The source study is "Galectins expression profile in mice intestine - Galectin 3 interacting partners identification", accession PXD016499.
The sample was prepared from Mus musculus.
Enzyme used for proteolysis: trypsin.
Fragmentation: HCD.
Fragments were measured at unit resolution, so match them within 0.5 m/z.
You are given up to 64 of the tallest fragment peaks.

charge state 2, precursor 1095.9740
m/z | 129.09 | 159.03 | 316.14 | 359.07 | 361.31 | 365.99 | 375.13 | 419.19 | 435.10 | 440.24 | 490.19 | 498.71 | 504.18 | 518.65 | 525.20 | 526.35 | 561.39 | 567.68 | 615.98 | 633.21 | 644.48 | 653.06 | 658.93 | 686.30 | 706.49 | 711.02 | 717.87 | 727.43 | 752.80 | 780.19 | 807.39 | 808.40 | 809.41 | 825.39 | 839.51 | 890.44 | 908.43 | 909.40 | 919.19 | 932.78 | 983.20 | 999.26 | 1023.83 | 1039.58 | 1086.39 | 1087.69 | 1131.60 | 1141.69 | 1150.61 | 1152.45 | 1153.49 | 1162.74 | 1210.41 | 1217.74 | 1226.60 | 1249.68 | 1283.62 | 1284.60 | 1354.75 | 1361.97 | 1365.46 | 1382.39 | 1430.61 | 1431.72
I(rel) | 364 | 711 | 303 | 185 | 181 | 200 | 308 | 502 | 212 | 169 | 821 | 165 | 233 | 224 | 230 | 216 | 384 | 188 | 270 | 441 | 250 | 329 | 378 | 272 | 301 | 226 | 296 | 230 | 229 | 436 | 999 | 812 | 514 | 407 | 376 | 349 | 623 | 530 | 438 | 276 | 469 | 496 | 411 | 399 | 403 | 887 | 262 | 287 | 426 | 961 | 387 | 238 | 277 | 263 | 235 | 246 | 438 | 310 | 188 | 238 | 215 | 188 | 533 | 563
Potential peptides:
* GMWEEKFMTEDTTDAPFR, probability 99%
Elemental formula: C96H139N23O32S2; Calculated mass: 2189.9398 Da; Explained intensity: 39%; Cleavages seen: 10 of 17; Order not shown by the fragments: G1-W3, T9-D11, T13-D14, P16-R18
Peak identities:
  159.03 W immonium
  375.13 b(3)
  419.19 y(3)
  490.19 y(4)
  504.18 b(4)
  633.21 b(5)
  706.49 y(6)
  780.19 y(13)²⁺
  807.39 y(7)
  890.44 b(7)-H2O
  908.43 b(7)
  1039.58 b(8)
  1152.45 y(10)
  1153.49 y(10) M+1
  1283.62 y(11)
  1284.60 y(11) M+1
  1430.61 y(12)
  1431.72 y(12) M+1